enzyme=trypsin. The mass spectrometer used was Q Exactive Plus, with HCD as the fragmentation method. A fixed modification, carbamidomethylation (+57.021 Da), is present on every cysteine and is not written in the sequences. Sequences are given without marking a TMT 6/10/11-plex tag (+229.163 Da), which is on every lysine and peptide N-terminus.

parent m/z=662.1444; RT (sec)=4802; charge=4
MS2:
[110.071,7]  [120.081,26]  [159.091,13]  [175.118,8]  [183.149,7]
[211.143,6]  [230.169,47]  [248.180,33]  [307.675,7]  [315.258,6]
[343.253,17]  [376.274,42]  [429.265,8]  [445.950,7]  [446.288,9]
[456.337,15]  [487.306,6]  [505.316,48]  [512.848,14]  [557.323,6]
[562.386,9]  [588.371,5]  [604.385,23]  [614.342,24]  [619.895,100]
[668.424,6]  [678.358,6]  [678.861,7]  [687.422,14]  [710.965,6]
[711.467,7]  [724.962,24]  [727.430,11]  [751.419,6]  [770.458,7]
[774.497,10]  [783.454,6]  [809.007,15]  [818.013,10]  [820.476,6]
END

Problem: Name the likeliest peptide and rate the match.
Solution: ILPNKVDPLVSLM(+15.99)M(+15.99)VEK
Est. probability: 99%
Other contenders: none

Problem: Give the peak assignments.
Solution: 376.27 y1, 505.32 y2, 604.39 y3, 751.42 y4, 343.25 b1, 456.34 b2, 512.85 b5²⁺, 562.39 b6²⁺, 619.90 b7²⁺, 668.42 b8²⁺, 724.96 b9²⁺, 774.50 b10²⁺, 818.01 b11²⁺, 487.31 y2-H2O, 687.42 y4-CH4SO, 809.01 b11-H2O²⁺, 315.26 a1, 183.15 LP-CO internal, 211.14 LP internal, 783.45 PNKVD internal, 230.17 tag ion

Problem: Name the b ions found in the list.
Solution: b1, b2, b5, b6, b7, b8, b9, b10 and b11.

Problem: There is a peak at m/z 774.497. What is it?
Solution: The identity of the m/z 774.497 peak is b10²⁺: the first 10 residues (ILPNKVDPLV), charge 2+.